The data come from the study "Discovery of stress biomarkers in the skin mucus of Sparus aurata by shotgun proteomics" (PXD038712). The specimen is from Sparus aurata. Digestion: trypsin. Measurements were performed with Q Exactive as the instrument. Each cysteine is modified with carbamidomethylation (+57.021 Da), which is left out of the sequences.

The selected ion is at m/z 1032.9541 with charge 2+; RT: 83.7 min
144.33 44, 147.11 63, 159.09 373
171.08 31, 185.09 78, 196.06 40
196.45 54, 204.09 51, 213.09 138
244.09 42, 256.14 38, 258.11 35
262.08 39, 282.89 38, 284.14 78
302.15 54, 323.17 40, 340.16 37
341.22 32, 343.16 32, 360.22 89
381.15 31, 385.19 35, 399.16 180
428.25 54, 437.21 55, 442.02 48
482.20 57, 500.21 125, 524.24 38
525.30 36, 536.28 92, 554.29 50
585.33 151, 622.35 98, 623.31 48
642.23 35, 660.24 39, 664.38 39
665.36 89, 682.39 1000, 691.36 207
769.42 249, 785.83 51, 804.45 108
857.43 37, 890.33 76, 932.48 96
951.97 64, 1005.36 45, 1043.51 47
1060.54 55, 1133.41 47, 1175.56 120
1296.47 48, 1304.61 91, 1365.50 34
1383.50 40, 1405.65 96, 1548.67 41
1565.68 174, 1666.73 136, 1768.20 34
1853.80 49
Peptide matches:
#1 DPWTCTEDQYSPPQNVK - very high
Modified residues: only the fixed ones
Formula: C89H129N23O32S
Theoretical neutral mass: 2063.8895 Da
Intensity explained: 76%
Backbone bonds with an ion: 13 of 16
Source protein: Ecm29 proteasome adaptor and scaffold (ECPAS, A0A671YEI5)
Neutral mass: 2063.894 Da
Residues whose order the peaks leave open: D1-P2, P13-Q14, N15-V16
Assigned peaks: 147.11 = y1; 159.09 = imm(W); 185.09 = a2; 213.09 = b2; 244.09 = DQ internal; 256.14 = PW-CO internal; 262.08 = TC internal; 284.14 = PW internal; 323.17 = PPQ internal; 340.16 = PQN internal; 360.22 = y3; 381.15 = b3-H2O; 385.19 = PWT internal; 399.16 = b3; 437.21 = PPQN internal; 482.20 = b4-H2O; 500.21 = b4; 536.28 = PPQNV internal; 585.33 = y5; 642.23 = b5-H2O; 660.24 = b5; 665.36 = y6-NH3; 682.39 = y6; 769.42 = y7; 890.33 = b7; 932.48 = y8; 1005.36 = b8; 1043.51 = y9-NH3; 1060.54 = y9; 1133.41 = b9; 1175.56 = y10; 1296.47 = b10; 1304.61 = y11; 1365.50 = b11-H2O; 1383.50 = b11; 1405.65 = y12; 1548.67 = y13-NH3; 1565.68 = y13; 1666.73 = y14